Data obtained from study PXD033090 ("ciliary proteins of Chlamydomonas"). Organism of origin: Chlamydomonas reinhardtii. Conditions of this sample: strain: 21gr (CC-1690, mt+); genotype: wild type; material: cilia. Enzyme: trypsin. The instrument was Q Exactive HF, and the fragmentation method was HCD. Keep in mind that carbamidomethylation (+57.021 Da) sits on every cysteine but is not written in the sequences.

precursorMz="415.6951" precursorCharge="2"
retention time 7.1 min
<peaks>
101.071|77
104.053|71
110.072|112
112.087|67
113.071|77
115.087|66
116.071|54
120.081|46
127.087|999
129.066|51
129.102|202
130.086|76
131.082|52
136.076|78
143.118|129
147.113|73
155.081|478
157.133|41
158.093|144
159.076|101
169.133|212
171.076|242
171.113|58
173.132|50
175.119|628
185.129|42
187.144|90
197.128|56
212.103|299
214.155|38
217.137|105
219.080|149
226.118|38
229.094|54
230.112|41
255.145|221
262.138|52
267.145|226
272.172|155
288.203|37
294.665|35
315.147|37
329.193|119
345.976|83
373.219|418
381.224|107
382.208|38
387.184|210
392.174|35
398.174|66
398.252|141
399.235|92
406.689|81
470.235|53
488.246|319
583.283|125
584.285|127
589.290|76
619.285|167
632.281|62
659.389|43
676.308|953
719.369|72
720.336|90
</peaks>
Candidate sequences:
1. GPGMDTPR [99%]
Modified residues: none | Molecular formula: C33H55N11O12S | Calculated mass: 829.3752 Da | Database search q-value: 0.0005 | Measured neutral mass: 829.376 Da
Identified fragments: 104.053 imm M, 112.087 imm R-NH3, 127.087 a2, 155.081 b2, 158.093 y1-NH3, 175.119 y1, 212.103 b3, 255.145 y2-NH3, 272.172 y2, 373.219 y3, 387.184 y7^2, 406.689 precursor-H2O^2, 470.235 y4-H2O, 488.246 y4, 619.285 y5, 676.308 y6